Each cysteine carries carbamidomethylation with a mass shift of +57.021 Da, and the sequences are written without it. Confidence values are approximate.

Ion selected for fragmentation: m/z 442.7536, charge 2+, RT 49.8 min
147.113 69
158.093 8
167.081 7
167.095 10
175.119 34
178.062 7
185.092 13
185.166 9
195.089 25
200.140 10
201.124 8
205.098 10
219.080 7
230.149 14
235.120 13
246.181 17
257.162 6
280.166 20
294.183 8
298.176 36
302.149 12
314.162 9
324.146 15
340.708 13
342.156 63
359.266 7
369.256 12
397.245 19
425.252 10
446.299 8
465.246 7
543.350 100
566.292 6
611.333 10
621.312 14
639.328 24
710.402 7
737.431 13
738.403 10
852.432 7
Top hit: FGHPSLVK
Conf.: very strong, 99%
Chemical formula: C42H65N11O10
Theoretical neutral mass: 883.4916 Da
Precursor error: +1.2 ppm
Share of listed intensity explained: 74%
Backbone bonds with an ion: 7 of 7
Precursor neutral mass: 883.493 Da
Cleavage: one end was not made by the enzyme
Assignments: 543.350 (y5) | 147.113 (y1) | 342.156 (b3) | 298.176 (PSL internal) | 195.089 (GH internal) | 639.328 (b6) | 280.166 (PSL-H2O internal) | 397.245 (PSLV internal) | 246.181 (y2) | 324.146 (b3-H2O) | 621.312 (b6-H2O) | 185.092 (PS internal) | 235.120 (HP internal) | 340.708 (y6(2+)) | 737.431 (y7) | 611.333 (a6) | 205.098 (b2) | 314.162 (a3) | 201.124 (SL internal) | 446.299 (y4) | 359.266 (y3) | 167.081 (PS-H2O internal)

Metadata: The sample originates from Rattus norvegicus. Recorded for this sample: strain: Sprague-Dawley; material: liver; treatment: disulfiram; dose: 100 mg/kg body weight; medium: standard diet; time: 12 weeks. Digestion enzyme: trypsin. Instrument: Q Exactive (fragmentation by HCD).